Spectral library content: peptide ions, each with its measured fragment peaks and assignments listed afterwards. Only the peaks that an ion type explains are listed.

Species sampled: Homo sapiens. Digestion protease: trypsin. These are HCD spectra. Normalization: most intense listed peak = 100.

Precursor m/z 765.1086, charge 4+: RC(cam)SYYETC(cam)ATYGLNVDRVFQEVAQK
101.07 [9] <Q immonium>
102.06 [21] <E immonium>
120.08 [36] <F immonium>
129.10 [29] <y1-H2O>
130.09 [12] <y1-NH3>
133.04 [31] <C(cam) immonium>
136.08 [91] <Y immonium>
147.11 [22] <y1>
257.16 [11] <y2-H2O>
258.14 [18] <y2-NH3>
262.08 [7] <TC(cam) internal>
275.17 [16] <y2>
293.11 [10] <YE internal>
315.11 [10] <TC(cam)A-H2O internal>
333.12 [8] <TC(cam)A internal>
346.21 [26] <y3>
404.17 [6] <b3>
430.17 [12] <b6^2>
445.28 [11] <y4>
471.69 [16] <b7-H2O^2>
480.70 [17] <b7^2>
551.71 [7] <b8-H2O^2>
567.23 [48] <b4>
574.32 [6] <y5>
637.75 [8] <b10-H2O^2>
646.76 [7] <b10^2>
659.86 [6] <y11^2>
716.88 [21] <y12^2>
730.30 [54] <b5>
773.42 [17] <y13^2>
801.93 [100] <y14^2>
859.34 [74] <b6>
883.46 [64] <y15^2>
925.48 [7] <y16-NH3^2>
933.99 [62] <y16^2>
942.37 [19] <b7-H2O>
961.00 [13] <y17-NH3^2>
969.51 [46] <y17^2>
1040.52 [8] <y18-H2O^2>
1049.52 [24] <y18^2>
1100.05 [12] <y19^2>
1120.41 [10] <b8>
1191.45 [11] <b9>
1274.49 [13] <b10-H2O>
1292.50 [8] <b10>
Confidence: 99%